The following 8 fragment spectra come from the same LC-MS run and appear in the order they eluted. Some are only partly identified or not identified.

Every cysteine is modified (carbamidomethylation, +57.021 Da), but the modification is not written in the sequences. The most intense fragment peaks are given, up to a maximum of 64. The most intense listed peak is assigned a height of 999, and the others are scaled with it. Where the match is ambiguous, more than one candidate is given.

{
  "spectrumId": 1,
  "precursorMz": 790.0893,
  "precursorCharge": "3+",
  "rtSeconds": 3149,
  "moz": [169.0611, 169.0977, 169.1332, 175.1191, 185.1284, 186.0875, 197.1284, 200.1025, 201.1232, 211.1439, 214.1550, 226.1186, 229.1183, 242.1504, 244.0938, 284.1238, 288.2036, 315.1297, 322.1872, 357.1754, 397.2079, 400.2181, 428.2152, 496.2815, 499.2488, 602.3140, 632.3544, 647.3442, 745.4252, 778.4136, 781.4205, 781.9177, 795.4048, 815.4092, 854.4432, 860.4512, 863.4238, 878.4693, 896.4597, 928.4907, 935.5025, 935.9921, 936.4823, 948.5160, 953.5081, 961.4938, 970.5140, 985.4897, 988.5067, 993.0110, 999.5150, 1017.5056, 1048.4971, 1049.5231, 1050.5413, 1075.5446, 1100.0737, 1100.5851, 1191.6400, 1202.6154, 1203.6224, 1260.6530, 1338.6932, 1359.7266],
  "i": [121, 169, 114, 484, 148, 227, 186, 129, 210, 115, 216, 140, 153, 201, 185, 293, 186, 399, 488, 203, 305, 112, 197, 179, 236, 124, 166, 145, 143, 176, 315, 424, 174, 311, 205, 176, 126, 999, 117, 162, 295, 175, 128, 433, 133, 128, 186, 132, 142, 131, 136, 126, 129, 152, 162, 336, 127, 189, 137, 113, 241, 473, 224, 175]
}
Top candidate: AAGDIAIPADLVGKSQATAEAELR at M+1
Estimated confidence: confident
Explained peaks:
878.4693  y17 2+
175.1191  y1
1260.6530  y12
781.9177  b17-NH3 2+ 13C
315.1297  b4
1075.5446  y10
781.4205  b17-NH3 2+
397.2079  internal IPAD
284.1238  internal PAD
1203.6224  y11
499.2488  b6
357.1754  internal AGDI
428.2152  b5
970.5140  y19 2+
288.2036  y2
244.0938  internal AGD
860.4512  y8
1359.7266  y13
988.5067  y9
200.1025  b3
602.3140  y11 2+
400.2181  y3-NH3

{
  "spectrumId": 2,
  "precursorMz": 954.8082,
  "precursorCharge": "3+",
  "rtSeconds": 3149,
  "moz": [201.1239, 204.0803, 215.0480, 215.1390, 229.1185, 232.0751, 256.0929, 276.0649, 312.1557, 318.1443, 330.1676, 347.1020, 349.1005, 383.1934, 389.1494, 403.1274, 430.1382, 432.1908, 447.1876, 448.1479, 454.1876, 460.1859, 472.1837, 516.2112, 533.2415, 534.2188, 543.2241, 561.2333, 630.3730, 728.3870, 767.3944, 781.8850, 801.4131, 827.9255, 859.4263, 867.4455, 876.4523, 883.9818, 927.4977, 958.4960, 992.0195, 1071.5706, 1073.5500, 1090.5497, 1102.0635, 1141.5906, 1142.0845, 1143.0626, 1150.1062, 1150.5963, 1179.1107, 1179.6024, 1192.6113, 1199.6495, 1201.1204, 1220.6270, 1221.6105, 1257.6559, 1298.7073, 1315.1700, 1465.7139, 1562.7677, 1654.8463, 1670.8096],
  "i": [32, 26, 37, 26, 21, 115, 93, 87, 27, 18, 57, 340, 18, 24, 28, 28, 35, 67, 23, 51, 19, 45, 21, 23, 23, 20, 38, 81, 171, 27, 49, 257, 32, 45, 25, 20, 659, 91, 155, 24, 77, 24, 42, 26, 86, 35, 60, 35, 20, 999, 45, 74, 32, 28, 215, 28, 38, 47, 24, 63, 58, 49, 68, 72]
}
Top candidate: ACDITPGYESPTISPLQREDWVAVR at M+2
Estimated confidence: probable
Explained peaks:
1150.5963  y20 2+
347.1020  b3
1201.1204  y21 2+
630.3730  y5
927.4977  y16 2+
232.0751  b2
883.9818  y15 2+
276.0649  internal CD
1102.0635  y19 2+
561.2333  b5
992.0195  y17 2+
432.1908  a4
1315.1700  y23 2+
1142.0845  y20-NH3 2+
330.1676  internal DIT
1257.6559  y22 2+
460.1859  b4
1073.5500  y18 2+
543.2241  b5-H2O
201.1239  internal IS
389.1494  internal CDI
312.1557  internal DIT-H2O
728.3870  y12 2+
215.1390  internal IT
204.0803  a2
533.2415  a5
447.1876  internal PGYE
229.1185  internal DI
534.2188  internal PGYES
318.1443  internal PGY

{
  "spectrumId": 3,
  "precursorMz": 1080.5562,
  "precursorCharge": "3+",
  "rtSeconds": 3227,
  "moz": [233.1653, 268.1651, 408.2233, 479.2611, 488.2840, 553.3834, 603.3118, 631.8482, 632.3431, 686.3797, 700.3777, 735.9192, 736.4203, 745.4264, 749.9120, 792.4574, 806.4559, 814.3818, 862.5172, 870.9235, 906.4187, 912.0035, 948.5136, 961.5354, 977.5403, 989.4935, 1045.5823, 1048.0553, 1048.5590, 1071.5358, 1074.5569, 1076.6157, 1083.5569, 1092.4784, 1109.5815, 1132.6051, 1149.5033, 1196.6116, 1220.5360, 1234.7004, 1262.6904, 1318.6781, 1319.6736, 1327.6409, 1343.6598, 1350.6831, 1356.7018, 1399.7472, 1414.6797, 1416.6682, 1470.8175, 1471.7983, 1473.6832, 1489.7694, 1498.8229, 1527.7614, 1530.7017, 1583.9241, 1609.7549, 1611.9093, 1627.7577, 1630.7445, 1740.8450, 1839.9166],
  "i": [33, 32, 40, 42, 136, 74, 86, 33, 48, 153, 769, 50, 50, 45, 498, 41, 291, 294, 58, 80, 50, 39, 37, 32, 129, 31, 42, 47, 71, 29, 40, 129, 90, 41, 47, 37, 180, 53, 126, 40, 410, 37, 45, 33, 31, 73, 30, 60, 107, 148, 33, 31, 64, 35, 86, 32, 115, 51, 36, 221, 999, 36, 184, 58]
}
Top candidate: VLLARPPDDVWHVLPGGPVAGGESTDDALER at M+1
Estimated confidence: confident
Explained peaks:
1627.7577  y17
700.3777  b12 2+
749.9120  b13 2+
1262.6904  b11
814.3818  y17 2+
806.4559  b14 2+
1611.9093  b14
1740.8450  y18
1149.5033  y11
1416.6682  y14
488.2840  y4
977.5403  b9
1076.6157  b10
1220.5360  y12
1530.7017  y16
603.3118  y5
1498.8229  b13
870.9235  y18 2+
553.3834  b5
1473.6832  y15
1399.7472  b12
862.5172  b8
1839.9166  y19
906.4187  y8
479.2611  internal PGGPVA
1045.5823  b20 2+
1092.4784  y10
1074.5569  parent-NH3 3+
1234.7004  a11
408.2233  internal PGGPV
912.0035  b17 2+
1318.6781  b26 2+
1609.7549  y17-H2O
1470.8175  a13
631.8482  b11 2+
268.1651  internal LPG

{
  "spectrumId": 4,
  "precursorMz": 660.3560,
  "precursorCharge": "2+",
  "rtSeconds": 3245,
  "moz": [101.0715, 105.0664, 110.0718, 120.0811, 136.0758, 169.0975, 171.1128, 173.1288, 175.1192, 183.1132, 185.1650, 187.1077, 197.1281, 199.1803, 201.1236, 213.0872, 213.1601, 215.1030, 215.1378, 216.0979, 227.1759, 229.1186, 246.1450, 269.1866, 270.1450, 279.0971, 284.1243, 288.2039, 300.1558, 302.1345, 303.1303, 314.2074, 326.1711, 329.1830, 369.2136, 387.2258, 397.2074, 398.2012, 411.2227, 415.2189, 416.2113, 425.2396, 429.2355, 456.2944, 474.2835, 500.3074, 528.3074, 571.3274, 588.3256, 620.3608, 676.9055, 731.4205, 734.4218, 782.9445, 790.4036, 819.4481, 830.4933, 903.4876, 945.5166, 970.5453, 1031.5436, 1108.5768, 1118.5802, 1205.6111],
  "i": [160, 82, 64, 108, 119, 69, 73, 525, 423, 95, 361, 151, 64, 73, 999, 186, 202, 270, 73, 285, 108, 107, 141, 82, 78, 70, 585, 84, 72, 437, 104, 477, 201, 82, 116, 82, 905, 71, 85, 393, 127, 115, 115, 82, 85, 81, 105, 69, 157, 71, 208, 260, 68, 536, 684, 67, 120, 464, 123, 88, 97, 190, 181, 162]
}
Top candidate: ISSQLMANWLR at M+1
Estimated confidence: confident
Explained peaks:
201.1236  b2
790.4036  y6
173.1288  a2
903.4876  y7
175.1192  y1
1118.5802  y9
1205.6111  y10
101.0715  immonium Q
588.3256  y4
416.2113  b4
303.1303  internal SSQ
1031.5436  y8
183.1132  b2-H2O
474.2835  y3
288.2039  y2
329.1830  internal SQL
270.1450  b3-H2O
398.2012  b4-H2O

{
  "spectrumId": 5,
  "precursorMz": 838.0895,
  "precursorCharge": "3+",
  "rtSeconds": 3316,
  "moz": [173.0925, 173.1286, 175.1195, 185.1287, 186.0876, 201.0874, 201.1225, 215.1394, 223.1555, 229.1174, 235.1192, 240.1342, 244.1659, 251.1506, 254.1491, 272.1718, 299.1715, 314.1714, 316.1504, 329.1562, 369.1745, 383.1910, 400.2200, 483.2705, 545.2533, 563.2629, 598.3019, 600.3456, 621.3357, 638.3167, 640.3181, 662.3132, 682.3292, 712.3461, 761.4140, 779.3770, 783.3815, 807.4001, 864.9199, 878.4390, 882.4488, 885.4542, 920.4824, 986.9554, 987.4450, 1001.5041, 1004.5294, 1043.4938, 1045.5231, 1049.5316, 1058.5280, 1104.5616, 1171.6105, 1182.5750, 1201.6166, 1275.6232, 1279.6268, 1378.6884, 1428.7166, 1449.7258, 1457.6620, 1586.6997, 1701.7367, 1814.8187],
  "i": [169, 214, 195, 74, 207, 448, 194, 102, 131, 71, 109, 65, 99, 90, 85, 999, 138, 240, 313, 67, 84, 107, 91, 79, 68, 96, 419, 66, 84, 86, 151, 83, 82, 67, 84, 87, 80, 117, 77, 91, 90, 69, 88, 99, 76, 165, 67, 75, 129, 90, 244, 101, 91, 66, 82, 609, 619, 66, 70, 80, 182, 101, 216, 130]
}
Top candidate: AELASVSFWAAVPHYVANPPCPK at M+1
Estimated confidence: confident
Explained peaks:
1279.6268  y11
201.0874  b2
598.3019  y5
314.1714  b3
173.0925  a2
640.3181  y11 2+
1045.5231  y9
244.1659  y2
882.4488  y8
682.3292  internal PHYVAN
1449.7258  y13
783.3815  y7
712.3461  y6
1378.6884  y12
1182.5750  y10

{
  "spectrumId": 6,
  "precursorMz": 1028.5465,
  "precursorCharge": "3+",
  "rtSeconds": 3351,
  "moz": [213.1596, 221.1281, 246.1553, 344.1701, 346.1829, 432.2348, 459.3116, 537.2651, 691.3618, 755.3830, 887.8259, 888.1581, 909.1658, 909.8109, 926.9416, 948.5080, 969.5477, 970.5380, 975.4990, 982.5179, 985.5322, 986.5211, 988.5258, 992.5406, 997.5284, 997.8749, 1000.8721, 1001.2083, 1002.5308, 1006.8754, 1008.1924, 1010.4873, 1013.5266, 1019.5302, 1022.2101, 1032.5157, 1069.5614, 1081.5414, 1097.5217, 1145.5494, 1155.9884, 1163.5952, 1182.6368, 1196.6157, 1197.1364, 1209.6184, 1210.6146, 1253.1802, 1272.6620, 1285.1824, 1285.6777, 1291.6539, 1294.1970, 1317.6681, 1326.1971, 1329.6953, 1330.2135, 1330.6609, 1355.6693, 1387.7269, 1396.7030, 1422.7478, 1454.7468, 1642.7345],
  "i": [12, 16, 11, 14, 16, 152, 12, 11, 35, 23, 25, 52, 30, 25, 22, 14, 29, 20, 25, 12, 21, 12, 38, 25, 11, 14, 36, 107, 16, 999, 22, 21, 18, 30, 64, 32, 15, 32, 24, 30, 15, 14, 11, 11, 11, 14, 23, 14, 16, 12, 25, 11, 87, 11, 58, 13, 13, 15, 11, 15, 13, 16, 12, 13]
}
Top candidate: ELDRLSQQVLGTLGTVARPSGM(ox)PIDAWR at M+1
Estimated confidence: probable
Explained peaks:
1006.8754  parent-CH4SO 3+
432.2348  y3
1022.2101  parent-H2O 3+
1326.1971  b25 2+
1081.5414  y10-CH4SO
1145.5494  y10
969.5477  b18 2+
1285.6777  y24 2+ 13C
1069.5614  b9
1163.5952  b22 2+
344.1701  y2-NH3
1253.1802  y24-CH4SO 2+
1454.7468  b27 2+
1285.1824  y24 2+
1317.6681  b25-NH3 2+
1355.6693  y12-NH3
1182.6368  b10

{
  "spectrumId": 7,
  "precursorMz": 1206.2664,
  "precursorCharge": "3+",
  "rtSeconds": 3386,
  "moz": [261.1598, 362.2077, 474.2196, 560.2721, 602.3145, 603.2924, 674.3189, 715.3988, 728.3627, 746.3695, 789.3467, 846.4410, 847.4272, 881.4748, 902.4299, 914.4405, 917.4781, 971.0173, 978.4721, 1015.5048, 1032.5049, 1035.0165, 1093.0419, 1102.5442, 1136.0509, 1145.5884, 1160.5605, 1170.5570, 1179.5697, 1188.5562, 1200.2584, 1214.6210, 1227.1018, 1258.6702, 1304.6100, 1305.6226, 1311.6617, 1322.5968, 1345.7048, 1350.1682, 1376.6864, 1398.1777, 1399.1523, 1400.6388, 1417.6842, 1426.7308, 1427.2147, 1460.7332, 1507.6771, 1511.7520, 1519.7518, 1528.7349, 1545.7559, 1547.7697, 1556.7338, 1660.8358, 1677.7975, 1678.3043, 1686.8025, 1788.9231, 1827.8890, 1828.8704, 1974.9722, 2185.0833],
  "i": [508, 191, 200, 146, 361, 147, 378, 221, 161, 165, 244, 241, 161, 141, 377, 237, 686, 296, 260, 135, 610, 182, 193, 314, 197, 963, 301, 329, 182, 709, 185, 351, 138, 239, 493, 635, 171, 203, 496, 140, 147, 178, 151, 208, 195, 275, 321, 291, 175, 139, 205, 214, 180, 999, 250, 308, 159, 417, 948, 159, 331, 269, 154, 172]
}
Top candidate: LFTSESVTEGHPDKIADQISDSILDAMIKDDPK at M+1
Estimated confidence: confident
Explained peaks:
1547.7697  y14
1145.5884  y10
1686.8025  b31 2+
1188.5562  b11
917.4781  y8
1032.5049  y9
261.1598  b2
1345.7048  y12
1678.3043  y31 2+
602.3145  y5
1214.6210  y22 2+
1827.8890  b17
1170.5570  b11-H2O
1660.8358  y15
1160.5605  a11
1460.7332  y13
978.4721  b18 2+
846.4410  y7
1258.6702  y11
914.4405  b17 2+
715.3988  y6
1528.7349  b14
1400.6388  b13
1519.7518  y28 2+
474.2196  y4
1136.0509  b21 2+
1417.6842  y26-H2O 2+
362.2077  b3
1200.2584  parent-NH3 3+
1179.5697  b22 2+
1035.0165  b19 2+
1311.6617  y24 2+
746.3695  b7-H2O
847.4272  b8-H2O
1788.9231  y16
1677.7975  b31-H2O 2+
1974.9722  y18
1376.6864  b26-H2O 2+
560.2721  b5-H2O
1350.1682  b25 2+
1227.1018  b23-H2O 2+

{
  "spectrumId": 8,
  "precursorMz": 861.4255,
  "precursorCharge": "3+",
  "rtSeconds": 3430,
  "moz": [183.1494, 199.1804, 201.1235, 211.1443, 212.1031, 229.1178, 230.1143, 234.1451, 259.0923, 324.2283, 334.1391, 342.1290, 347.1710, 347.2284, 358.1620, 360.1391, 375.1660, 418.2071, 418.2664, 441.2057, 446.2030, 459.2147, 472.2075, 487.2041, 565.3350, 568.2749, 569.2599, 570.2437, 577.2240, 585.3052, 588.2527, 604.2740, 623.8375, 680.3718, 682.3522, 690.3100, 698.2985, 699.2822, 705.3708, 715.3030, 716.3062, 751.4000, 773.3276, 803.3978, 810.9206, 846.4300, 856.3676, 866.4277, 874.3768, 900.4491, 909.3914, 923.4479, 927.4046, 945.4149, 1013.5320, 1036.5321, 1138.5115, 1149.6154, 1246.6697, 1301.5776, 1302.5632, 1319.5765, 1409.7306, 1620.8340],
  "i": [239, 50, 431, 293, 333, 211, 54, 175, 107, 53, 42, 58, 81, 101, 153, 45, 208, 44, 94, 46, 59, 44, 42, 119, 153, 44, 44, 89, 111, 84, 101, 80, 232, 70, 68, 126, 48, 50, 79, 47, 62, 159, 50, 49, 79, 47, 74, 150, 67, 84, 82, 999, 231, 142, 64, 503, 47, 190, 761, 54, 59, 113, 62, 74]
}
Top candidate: NALDILGGPGEAAALAADDGPSAVSDGR at M+2
Estimated confidence: unlikely
Next best: FFGNMTQSQIATELGISQMHVSR (unlikely)
Another sequence also explains some of the peaks.
Explained peaks (best match):
347.1710  y3
1620.8340  b18
680.3718  b7-NH3
472.2075  y10-NH3 2+

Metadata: The sample originates from Frankia alni ACN14a. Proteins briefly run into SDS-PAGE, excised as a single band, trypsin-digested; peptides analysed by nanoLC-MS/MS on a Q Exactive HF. Sample conditions: strain: ACN14a. Digestion was done with trypsin.